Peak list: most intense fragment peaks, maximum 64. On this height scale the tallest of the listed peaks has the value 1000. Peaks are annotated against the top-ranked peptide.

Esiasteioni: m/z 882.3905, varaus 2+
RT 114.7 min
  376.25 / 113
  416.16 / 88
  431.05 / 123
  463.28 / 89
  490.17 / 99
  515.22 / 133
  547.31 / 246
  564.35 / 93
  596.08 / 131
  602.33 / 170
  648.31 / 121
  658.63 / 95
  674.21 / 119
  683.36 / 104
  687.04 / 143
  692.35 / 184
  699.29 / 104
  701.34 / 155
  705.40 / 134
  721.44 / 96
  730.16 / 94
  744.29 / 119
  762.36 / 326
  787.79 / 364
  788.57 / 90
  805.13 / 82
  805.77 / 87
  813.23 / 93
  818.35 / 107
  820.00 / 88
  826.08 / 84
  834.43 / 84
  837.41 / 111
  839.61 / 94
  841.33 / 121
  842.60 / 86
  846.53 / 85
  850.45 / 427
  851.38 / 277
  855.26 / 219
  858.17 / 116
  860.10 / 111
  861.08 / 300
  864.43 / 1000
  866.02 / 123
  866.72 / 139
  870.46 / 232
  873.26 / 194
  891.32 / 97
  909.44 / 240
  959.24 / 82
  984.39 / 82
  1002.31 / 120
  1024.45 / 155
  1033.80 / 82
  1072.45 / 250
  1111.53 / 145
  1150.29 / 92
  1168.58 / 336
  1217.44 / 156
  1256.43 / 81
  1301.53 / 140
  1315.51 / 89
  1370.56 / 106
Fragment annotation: 376.25 is y1, 490.17 is y3, 547.31 is y4, 648.31 is y5, 705.40 is y6, 762.36 is y7, 909.44 is y8, 1024.45 is y9, 1111.53 is y10, 1168.58 is y11, 1315.51 is y12, 687.04 is y13(2+), 787.79 is y15(2+), 596.08 is b5, 855.26 is b8, 1002.31 is b9, 1217.44 is b12, 431.05 is b4-H2O, 984.39 is b9-H2O, 1256.43 is b13-H2O, 1370.56 is b15-H2O, 873.26 is prec-H2O(2+)
Interpretation: (+42.01)-M(+15.99)DSGFGSDFGGTGGGK(+229.16) (confidence 0.99)
Theoretical neutral mass: 1762.7671 Da
Bond coverage: 13 of 15
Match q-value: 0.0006
Order taken from the database: D2-S3

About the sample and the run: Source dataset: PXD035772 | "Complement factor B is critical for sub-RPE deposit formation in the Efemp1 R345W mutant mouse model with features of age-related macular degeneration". Sample from Mus musculus. Proteolysis: trypsin. Setup: Orbitrap Fusion Lumos, CID. Fragment m/z values are accurate only to about 0.5.